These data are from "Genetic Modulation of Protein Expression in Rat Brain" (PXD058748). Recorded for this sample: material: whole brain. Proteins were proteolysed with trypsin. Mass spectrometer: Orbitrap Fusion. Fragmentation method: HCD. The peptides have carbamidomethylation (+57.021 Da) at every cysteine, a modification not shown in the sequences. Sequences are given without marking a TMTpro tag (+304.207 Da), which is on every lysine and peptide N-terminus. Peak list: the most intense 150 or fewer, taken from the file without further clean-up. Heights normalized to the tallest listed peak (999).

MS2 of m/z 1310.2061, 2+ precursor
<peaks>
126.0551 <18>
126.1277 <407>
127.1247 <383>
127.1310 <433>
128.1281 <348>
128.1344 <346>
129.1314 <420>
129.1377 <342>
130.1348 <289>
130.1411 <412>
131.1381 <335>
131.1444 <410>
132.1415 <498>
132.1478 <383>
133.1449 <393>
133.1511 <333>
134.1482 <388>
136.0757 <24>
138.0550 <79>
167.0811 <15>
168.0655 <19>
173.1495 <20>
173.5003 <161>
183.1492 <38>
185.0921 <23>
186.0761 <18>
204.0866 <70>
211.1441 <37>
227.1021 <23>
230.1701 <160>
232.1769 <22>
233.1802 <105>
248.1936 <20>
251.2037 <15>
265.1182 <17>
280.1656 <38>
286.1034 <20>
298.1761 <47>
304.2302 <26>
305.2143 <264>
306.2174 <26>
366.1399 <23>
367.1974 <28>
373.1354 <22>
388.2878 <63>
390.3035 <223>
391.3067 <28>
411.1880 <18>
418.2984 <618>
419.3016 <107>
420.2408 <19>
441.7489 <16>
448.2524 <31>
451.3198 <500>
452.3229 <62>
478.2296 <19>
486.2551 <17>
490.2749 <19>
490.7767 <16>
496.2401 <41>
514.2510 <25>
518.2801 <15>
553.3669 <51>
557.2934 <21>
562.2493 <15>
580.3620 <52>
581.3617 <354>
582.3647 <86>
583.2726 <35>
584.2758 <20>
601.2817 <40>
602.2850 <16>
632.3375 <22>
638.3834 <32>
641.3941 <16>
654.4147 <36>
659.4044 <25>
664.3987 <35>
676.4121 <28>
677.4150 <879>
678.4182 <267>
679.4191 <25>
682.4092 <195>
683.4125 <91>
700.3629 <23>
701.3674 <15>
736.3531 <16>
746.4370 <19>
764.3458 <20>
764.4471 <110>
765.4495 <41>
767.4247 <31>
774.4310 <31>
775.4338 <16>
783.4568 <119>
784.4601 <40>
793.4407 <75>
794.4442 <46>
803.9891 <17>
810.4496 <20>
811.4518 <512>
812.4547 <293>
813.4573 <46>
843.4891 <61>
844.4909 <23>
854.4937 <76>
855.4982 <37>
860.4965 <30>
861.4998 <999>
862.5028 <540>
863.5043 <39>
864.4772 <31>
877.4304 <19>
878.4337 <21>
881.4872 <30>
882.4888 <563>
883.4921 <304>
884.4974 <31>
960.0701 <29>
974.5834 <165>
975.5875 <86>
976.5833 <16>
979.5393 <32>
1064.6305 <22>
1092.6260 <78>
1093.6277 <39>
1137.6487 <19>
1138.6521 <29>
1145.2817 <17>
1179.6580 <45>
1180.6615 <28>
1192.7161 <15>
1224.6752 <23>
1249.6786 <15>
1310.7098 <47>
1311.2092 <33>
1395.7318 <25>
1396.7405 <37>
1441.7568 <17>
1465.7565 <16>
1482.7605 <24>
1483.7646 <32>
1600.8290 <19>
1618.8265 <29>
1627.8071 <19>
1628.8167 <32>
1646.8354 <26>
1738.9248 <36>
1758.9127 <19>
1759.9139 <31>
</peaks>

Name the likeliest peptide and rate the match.
LYTEAPLSSESYLPSPEK
Certainty: 99%

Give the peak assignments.
reporter ion at 126.13, reporter ion at 127.12, reporter ion at 127.13, reporter ion at 128.13, reporter ion at 128.13, reporter ion at 129.13, reporter ion at 129.14, reporter ion at 130.13, reporter ion at 130.14, reporter ion at 131.14, reporter ion at 131.14, reporter ion at 132.14, reporter ion at 132.15, reporter ion at 133.14, reporter ion at 133.15, reporter ion at 134.15, immonium Y at 136.08, int(PS-H2O) at 167.08, int(PL-CO) at 183.15, int(PS) at 185.09, int(PL) at 211.14, int(PE) at 227.10, int(YT) at 265.12, int(PLS-H2O) at 280.17, int(PLS) at 298.18, whole tag at 305.21, whole tag iso1 at 306.22, a1 at 390.30, a1 iso1 at 391.31, int(PSPE) at 411.19, b1 at 418.30, b1 iso1 at 419.30, y1 at 451.32, y1 iso1 at 452.32, int(PLSSE) at 514.25, a2 at 553.37, y2 at 580.36, b2 at 581.36, b2 iso1 at 582.36, int(PLSSES) at 601.28, int(PLSSES) iso1 at 602.29, a3 at 654.41, y3-H2O at 659.40, b3-H2O at 664.40, y3 at 677.42, y3 iso1 at 678.42, y3 iso2 at 679.42, b3 at 682.41, b3 iso1 at 683.41, y4-H2O at 746.44, y4 at 764.45, y4 iso1 at 765.45, a4 at 783.46, a4 iso1 at 784.46, b4-H2O at 793.44, b4-H2O iso1 at 794.44, b4 at 811.45, b4 iso1 at 812.45, b4 iso2 at 813.46, y5-H2O at 843.49, y5-H2O iso1 at 844.49, a5 at 854.49, a5 iso1 at 855.50, y5 at 861.50, y5 iso1 at 862.50, y5 iso2 at 863.50, b5-H2O at 864.48, b5 at 882.49, b5 iso1 at 883.49, b5 iso2 at 884.50, y6 at 974.58, y6 iso1 at 975.59, y6 iso2 at 976.58, b6 at 979.54, a7 at 1064.63, b7 at 1092.63, b7 iso1 at 1093.63, y7 at 1137.65, b8 at 1179.66, b8 iso1 at 1180.66, y8 at 1224.68, b10 at 1395.73, b10 iso1 at 1396.74, b11 at 1482.76, b11 iso1 at 1483.76, b12-H2O at 1627.81, b12-H2O iso1 at 1628.82, b13 at 1758.91, b13 iso1 at 1759.91

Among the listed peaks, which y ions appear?
y1, y2, y3, y4, y5, y6, y7 and y8.

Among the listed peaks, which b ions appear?
b1, b2, b3, b4, b5, b6, b7, b8, b10, b11 and b13.

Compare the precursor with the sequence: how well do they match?
Referenced to the computed m/z of 1310.2061, the error is 0.0 ppm.